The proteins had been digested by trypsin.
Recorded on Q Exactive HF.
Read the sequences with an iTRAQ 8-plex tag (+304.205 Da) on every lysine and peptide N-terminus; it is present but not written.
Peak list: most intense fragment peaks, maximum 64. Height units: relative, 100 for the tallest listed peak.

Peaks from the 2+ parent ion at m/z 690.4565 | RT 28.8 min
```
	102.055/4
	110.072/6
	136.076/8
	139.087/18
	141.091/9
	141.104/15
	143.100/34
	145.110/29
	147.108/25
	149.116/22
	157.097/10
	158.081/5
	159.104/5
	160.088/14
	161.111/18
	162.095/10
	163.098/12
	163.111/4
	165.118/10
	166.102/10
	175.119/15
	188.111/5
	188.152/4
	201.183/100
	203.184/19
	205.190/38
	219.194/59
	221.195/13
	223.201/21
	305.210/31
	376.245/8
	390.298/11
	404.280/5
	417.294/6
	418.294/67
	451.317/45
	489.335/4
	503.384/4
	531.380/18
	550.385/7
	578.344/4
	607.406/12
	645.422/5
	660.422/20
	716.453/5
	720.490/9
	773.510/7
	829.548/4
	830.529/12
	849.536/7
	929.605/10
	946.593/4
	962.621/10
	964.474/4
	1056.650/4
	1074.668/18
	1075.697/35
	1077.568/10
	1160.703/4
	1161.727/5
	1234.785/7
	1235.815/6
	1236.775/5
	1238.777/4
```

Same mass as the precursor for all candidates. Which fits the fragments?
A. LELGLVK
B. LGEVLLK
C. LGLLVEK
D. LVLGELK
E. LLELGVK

Option: E; peptide: LLELGVK.

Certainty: 0.99
Fragment annotation: y1 451.317 | y2 550.385 | y3 607.406 | y4 720.490 | y5 849.536 | y6 962.621 | b1 418.294 | b2 531.380 | b3 660.422 | b4 773.510 | b5 830.529 | b6 929.605 | a1 390.298 | a2 503.384 | Imm-E 102.055 | whole tag 305.210